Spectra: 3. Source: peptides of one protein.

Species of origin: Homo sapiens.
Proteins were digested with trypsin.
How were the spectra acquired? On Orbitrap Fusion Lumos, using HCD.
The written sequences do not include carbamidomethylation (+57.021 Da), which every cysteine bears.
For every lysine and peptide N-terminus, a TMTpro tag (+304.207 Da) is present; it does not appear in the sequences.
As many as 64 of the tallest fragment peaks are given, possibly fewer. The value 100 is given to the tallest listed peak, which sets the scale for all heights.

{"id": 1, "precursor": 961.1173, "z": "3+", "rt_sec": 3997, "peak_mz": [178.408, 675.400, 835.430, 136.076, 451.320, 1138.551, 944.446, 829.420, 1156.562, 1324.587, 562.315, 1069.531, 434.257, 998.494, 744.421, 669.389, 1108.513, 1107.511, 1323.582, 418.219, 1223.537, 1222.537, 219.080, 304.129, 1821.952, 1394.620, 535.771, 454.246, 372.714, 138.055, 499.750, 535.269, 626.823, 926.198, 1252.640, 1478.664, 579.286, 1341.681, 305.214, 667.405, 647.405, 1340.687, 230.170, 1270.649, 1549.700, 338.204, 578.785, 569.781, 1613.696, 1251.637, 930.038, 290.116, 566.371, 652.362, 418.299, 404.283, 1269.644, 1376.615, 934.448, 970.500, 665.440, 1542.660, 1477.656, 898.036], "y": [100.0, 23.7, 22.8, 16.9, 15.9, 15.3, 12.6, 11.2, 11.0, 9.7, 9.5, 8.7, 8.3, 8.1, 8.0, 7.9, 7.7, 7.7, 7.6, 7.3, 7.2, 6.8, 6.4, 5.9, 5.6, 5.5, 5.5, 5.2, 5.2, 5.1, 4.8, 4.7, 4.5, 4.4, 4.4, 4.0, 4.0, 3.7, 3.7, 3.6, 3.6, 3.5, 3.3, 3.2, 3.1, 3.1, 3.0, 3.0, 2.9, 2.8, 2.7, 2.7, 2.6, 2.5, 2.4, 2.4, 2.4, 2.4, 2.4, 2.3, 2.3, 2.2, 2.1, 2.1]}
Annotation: 451.320 [y(1)]; 669.389 [y(2)]; 829.420 [y(3)]; 944.446 [y(4)]; 1107.511 [y(5)]; 1222.537 [y(6)]; 1323.582 [y(7)]; 1394.620 [y(8)]; 434.257 [b(1)]; 562.315 [b(3)]; 675.400 [b(4)]; 835.430 [b(5)]; 998.494 [b(6)]; 1069.531 [b(7)]; 1156.562 [b(8)]; 1269.644 [b(9)]; 1340.687 [b(10)]; 652.362 [y(2)-NH3]; 1376.615 [y(8)-H2O]; 1477.656 [y(9)-CH4SO]; 1138.551 [b(8)-H2O]; 1251.637 [b(9)-H2O]; 647.405 [a(4)]; 970.500 [a(6)]; 219.080 [internal-AM[Oxidation]]; 290.116 [internal-AM[Oxidation]A]; 136.076 [immonium Y]; 305.214 [tag ion]; 1108.513 [y(5) isotope]; 1223.537 [y(6) isotope]; 1270.649 [b(9) isotope]; 1324.587 [y(7) isotope]; 1341.681 [b(10) isotope]
Putative peptide: EAGICYASIAM[Oxidation]ATDYDCW[Dioxidation]K (prob. 0.90)

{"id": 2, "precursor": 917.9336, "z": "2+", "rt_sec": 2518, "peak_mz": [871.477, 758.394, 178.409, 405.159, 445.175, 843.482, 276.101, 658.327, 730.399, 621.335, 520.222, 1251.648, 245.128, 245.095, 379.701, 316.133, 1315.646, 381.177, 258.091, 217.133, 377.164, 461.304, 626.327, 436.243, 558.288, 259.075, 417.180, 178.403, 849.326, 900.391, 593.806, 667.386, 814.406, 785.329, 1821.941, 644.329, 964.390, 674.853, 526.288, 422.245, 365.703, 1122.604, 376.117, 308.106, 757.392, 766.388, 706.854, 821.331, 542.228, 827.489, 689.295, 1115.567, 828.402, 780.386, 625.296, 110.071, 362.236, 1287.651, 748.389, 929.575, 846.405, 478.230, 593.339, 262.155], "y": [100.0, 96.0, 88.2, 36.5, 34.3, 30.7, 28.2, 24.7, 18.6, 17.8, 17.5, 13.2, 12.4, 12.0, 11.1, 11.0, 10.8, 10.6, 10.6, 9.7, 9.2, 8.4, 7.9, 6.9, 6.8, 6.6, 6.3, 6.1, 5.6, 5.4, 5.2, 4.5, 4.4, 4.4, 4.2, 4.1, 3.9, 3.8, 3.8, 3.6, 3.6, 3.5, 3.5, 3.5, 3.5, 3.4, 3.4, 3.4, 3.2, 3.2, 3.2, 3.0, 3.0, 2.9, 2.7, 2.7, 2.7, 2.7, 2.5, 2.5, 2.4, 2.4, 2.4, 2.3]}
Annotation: 276.101 [y(2)]; 520.222 [y(4)]; 964.390 [y(8)]; 362.236 [b(1)]; 461.304 [b(2)]; 621.335 [b(3)]; 758.394 [b(4)]; 871.477 [b(5)]; 1115.567 [b(7)]; 558.288 [b(7)++]; 593.806 [b(8)++]; 1315.646 [b(9)]; 658.327 [b(9)++]; 706.854 [b(10)++]; 780.386 [b(11)++]; 258.091 [y(2)-H2O]; 405.159 [y(3)-H2O]; 849.326 [y(7)-H2O]; 900.391 [y(8)-CH4SO]; 1122.604 [b(8)-CH4SO]; 1251.648 [b(9)-CH4SO]; 593.339 [a(3)]; 730.399 [a(4)]; 843.482 [a(5)]; 1287.651 [a(9)]; 217.133 [internal-PF-CO]; 245.095 [internal-PM[Oxidation]]; 245.128 [internal-PF]; 308.106 [internal-FC]; 316.133 [internal-PM[Oxidation]A]; 445.175 [internal-PM[Oxidation]AE]; 542.228 [internal-PM[Oxidation]AEP]; 689.295 [internal-PM[Oxidation]AEPF]; 110.071 [immonium H]
Putative peptide: GVCHIPM[Oxidation]AEPFCP (prob. 0.98)

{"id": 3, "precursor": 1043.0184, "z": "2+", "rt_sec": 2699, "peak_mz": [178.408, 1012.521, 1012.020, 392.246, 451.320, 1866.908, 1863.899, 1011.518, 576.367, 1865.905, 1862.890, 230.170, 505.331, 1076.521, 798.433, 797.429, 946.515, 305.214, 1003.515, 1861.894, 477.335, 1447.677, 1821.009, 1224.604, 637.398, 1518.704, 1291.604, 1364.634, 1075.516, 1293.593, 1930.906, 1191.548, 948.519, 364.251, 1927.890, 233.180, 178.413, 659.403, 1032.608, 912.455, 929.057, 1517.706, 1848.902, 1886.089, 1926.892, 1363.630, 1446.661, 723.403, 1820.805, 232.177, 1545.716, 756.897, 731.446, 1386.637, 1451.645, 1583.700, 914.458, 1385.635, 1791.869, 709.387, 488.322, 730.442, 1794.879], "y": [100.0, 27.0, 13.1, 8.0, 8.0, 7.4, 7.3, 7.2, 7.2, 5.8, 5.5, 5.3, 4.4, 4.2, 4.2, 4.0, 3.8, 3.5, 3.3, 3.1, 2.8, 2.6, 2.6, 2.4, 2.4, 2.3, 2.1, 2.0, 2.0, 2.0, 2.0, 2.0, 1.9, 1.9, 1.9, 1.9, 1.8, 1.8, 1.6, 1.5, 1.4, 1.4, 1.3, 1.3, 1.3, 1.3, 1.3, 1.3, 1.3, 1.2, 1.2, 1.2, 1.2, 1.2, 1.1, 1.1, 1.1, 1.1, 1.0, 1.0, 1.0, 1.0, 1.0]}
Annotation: 451.320 [y(1)]; 637.398 [y(2)]; 797.429 [y(3)]; 912.455 [y(4)]; 1075.516 [y(5)]; 1291.604 [y(7)]; 392.246 [b(1)]; 505.331 [b(2)]; 576.367 [b(3)]; 723.403 [b(4)]; 659.403 [b(4)-CH4SO]; 730.442 [b(5)-CH4SO]; 946.515 [b(7)-CH4SO]; 1224.604 [b(9)-CH4SO]; 364.251 [a(1)]; 477.335 [a(2)]; 305.214 [tag ion]
Putative peptide: SIAM[Oxidation]ATDYDCWK (prob. 0.99)

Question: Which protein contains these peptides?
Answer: S-methyl-5'-thioadenosine phosphorylase (MTAP, Q13126).

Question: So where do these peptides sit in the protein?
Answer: GVCHIPMAEPFCP (134-146), EAGICYASIAMATDYDCWK (207-225), SIAMATDYDCWK (214-225).

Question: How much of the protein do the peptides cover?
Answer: They cover 11% of the protein, 32 of its 283 residues.